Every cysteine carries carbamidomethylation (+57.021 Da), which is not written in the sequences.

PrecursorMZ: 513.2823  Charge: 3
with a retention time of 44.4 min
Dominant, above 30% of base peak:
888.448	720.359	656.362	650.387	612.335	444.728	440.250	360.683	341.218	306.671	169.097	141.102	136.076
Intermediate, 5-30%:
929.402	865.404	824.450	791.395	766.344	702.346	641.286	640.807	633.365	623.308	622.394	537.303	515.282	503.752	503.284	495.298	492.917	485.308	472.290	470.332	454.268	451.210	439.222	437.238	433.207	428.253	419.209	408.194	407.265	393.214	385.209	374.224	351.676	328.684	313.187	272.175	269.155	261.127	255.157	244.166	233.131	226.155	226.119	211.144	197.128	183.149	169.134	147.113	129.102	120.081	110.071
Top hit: DKPVPLPAPEM(ox)TVK [0.99]
Elemental formula: C69H116N16O21S; Calculated mass: 1536.8222 Da; Error: +1.9 ppm; Share of listed intensity explained: 58%; From protein: Bromodomain-containing protein 8 (BRD8, Q9H0E9); Protein positions: 468-481; Species: Homo sapiens; Precursor neutral mass: 1536.825 Da; Order taken from the database: D1-V4, E10-V13
What each peak is: 129.102 y1-18, 141.102 PA-28 internal, 147.113 y1, 169.097 PA internal, 169.134 PV-28 internal, 183.149 PL-28 internal, 197.128 PV internal, 211.144 PL internal, 226.119 b2-18, 226.155 KP internal, 269.155 b5(2+), 313.187 a3, 328.684 y6-64(2+), 351.676 y6-18(2+), 360.683 y6(2+), 374.224 b7(2+), 407.265 PVPL internal, 440.250 b4, 444.728 y8(2+), 537.303 b5, 622.394 a6, 623.308 y5, 633.365 b6-17, 650.387 b6, 656.362 y6-64, 702.346 y6-18, 720.359 y6, 791.395 y7, 824.450 y8-64, 888.448 y8

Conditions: The sample was prepared from Homo sapiens. Recorded for this sample: strain: U2OS; treatment: hydroxyurea; time: 2 h; extract: His10-SUMO-2 conjugate purification (denaturing). Enzyme used for proteolysis: trypsin. Fragmented using HCD.